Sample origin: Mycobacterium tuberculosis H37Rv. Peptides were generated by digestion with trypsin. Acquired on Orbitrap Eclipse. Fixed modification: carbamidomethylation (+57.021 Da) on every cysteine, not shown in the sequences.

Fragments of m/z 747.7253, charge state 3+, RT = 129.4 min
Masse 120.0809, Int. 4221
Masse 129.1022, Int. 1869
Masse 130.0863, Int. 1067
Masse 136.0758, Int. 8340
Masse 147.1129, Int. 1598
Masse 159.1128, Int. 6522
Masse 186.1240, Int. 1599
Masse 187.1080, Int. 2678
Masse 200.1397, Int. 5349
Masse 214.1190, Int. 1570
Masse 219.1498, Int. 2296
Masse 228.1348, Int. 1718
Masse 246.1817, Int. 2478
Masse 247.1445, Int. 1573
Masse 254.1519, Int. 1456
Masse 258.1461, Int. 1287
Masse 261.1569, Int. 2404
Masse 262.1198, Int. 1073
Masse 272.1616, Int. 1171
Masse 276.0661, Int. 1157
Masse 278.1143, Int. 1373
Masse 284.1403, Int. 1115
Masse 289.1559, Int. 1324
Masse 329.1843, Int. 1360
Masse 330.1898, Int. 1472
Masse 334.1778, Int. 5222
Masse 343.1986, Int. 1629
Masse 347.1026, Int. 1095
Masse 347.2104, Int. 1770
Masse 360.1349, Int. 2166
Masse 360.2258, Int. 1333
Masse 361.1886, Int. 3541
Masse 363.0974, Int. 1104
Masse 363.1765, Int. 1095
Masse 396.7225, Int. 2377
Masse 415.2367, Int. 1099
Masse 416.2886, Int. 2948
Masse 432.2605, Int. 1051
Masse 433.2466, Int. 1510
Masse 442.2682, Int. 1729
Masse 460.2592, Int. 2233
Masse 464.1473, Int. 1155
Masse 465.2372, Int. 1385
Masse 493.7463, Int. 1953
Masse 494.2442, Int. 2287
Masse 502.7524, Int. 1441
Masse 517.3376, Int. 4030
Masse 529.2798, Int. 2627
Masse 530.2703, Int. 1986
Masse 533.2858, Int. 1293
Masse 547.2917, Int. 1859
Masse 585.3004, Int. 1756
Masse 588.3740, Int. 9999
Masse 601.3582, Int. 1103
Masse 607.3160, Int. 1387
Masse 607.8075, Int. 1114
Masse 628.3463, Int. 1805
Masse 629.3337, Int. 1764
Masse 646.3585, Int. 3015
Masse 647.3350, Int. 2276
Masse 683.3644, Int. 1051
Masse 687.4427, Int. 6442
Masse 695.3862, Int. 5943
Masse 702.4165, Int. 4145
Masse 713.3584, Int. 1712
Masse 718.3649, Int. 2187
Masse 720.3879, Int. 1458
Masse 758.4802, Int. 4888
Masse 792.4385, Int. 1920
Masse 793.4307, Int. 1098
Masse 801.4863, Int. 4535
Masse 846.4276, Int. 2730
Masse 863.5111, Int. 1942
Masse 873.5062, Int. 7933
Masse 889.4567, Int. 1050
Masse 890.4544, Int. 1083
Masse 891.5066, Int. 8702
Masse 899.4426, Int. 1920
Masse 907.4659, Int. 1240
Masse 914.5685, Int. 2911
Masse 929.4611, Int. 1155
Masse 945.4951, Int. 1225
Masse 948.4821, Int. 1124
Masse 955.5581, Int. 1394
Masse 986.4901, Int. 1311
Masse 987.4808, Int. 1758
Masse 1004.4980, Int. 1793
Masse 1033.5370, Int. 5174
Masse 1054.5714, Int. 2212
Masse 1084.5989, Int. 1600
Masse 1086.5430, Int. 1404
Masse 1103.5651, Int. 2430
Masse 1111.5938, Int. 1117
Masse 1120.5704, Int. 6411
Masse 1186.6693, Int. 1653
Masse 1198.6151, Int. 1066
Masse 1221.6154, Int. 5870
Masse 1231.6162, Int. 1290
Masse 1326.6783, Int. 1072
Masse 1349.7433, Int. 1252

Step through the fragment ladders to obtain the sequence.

From precursor m/z 747.7253 and charge 3+, the neutral mass comes to 2240.154 Da.

Beginning at water plus a proton (19.018), read the y ions from the C-terminus:
y1 147.1129: +128.0951 = K
y2 246.1817: +99.0688 = V
y4 416.2886: +170.1069 = maybe A + V, or G + L/I; order not shown
y5 517.3376: +101.0490 = T
y6 588.3740: +71.0364 = A
y7 687.4427: +99.0687 = V
y8 758.4802: +71.0375 = A
y9 873.5062: +115.0260 = D
y10 1033.5370: +160.0308 = C(+57.02)
y11 1120.5704: +87.0334 = S
y12 1221.6154: +101.0450 = T
Remainder from the last y ion to MH+: 1019.55 = a gap, left open

Series: b; read from: N-terminus; start: a proton (1.007):
b2 187.1080: +186.1007 = maybe S + V; order not shown
b3 334.1778: +147.0698 = F
b4 433.2466: +99.0688 = V
b5 547.2917: +114.0451 = N
b6 646.3585: +99.0668 = V
b7 793.4307: +147.0722 = F
b? 907.4659: +114.0352 = tentatively N, or G + G

From b 907.4659, y 1221.6154 and the neutral mass: 113.09 = L/I

From these steps alone: {186.1007}FVNVF{114.0352}LTSCDAVAT{170.1069}VK. Leu and Ile weigh the same, so both are written L.

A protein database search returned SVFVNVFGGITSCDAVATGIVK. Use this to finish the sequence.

SV accounts for the 186.1007 gap (calc. 186.100).
GG accounts for the 114.0352 gap (calc. 114.043).
GI accounts for the 170.1069 gap (calc. 170.106).
Total: 2240.151 Da calculated, 2240.154 Da from the precursor.

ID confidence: secure
Explained peaks: [(588.3740, "y6"), (873.5062, "y9"), (159.1128, "a2"), (687.4427, "y7"), (1120.5704, "y11"), (1221.6154, "y12"), (334.1778, "b3"), (1033.5370, "y10"), (758.4802, "y8"), (120.0809, "imm F"), (517.3376, "y5"), (361.1886, "int. FVN"), (646.3585, "b6"), (416.2886, "y4"), (187.1080, "b2"), (529.2798, "b5-H2O"), (246.1817, "y2"), (219.1498, "int. VF-CO"), (460.2592, "int. VFVN"), (129.1022, "y1-H2O"), (547.2917, "b5"), (628.3463, "b6-H2O"), (629.3337, "b6-NH3"), (228.1348, "int. GGI"), (343.1986, "int. AVAT"), (186.1240, "int. VN-CO"), (147.1129, "y1"), (247.1445, "int. VF"), (214.1190, "int. VN"), (433.2466, "b4"), (254.1519, "int. GIT-H2O"), (329.1843, "int. GGIT"), (907.4659, "b9"), (945.4951, "y19-H2O++"), (272.1616, "int. GIT"), (276.0661, "int. CD"), (464.1473, "int. TSCD"), (363.0974, "int. SCD"), (415.2367, "b4-H2O"), (793.4307, "b7"), (347.1026, "int. CDA"), (890.4544, "b9-NH3"), (262.1198, "int. FGG"), (130.0863, "y1-NH3"), (889.4567, "b9-H2O")]